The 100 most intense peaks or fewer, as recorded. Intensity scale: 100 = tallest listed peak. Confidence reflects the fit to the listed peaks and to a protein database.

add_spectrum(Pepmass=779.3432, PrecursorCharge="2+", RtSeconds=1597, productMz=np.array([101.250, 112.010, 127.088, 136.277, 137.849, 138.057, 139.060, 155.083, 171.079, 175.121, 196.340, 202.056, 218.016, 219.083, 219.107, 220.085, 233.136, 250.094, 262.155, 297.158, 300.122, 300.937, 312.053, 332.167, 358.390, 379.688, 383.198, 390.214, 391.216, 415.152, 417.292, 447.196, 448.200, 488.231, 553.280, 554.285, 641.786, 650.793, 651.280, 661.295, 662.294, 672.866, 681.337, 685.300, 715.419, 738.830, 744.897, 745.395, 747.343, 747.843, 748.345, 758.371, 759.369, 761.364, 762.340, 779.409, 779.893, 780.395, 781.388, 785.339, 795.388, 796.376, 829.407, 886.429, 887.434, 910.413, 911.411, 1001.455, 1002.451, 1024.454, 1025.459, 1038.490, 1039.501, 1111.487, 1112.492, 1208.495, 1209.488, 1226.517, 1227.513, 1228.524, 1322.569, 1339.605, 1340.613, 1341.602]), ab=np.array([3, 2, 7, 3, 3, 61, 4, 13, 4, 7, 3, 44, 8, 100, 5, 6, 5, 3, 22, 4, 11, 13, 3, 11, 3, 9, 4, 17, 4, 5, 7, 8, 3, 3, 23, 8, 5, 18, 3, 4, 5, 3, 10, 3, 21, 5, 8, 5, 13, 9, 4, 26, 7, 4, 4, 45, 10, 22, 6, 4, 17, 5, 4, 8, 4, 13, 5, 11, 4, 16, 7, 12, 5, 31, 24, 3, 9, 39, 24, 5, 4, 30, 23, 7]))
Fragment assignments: b2 (219.083), y10 (1226.517), y9 (1111.487), y11 (1339.605), y10 13C (1227.513), y9 13C (1112.492), y11 13C (1340.613), y4 (553.280), y2 (262.155), y6 (795.388), y3 (390.214), y8 (1024.454), y7 (910.413), precursor-CH4SO 2+ (747.343), b2-CH4SO (155.083), b3 (332.167), y5 (681.337), y10-NH3 (1209.488), precursor-CH4SO 2+ 13C (747.843), b4 (447.196), y4 13C (554.285), y8 13C (1025.459), y1 (175.121), b2 13C (220.085), y10 13C2 (1228.524), y7 13C (911.411), y11-H2O 2+ (661.295), b4-CH4SO (383.198), y11-NH3 (1322.569), precursor-CH4SO 2+ 13C2 (748.345), y3 13C (391.216), b4 13C (448.200)
Top candidate: AM(+15.99)IDSNDNQYQSR (confidence 0.99)
Theoretical neutral mass: 1556.6525 Da
Mass error: +12.4 ppm
Matched intensity: 51%
Bond coverage: 11 of 12
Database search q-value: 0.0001
Protein: YkuJ family protein (C122C_0977, A0A9Q3SZ12)
Protein's organism: Leuconostoc gasicomitatum
Precursor neutral mass: 1556.672 Da

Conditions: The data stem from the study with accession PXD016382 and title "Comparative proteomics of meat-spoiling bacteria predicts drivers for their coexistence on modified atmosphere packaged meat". Sample conditions: material: bacterial cells; medium: meat simulation medium; time: exponential growth phase. Digestion of the proteins employed trypsin. Spectra were recorded on Q Exactive HF-X using HCD fragmentation.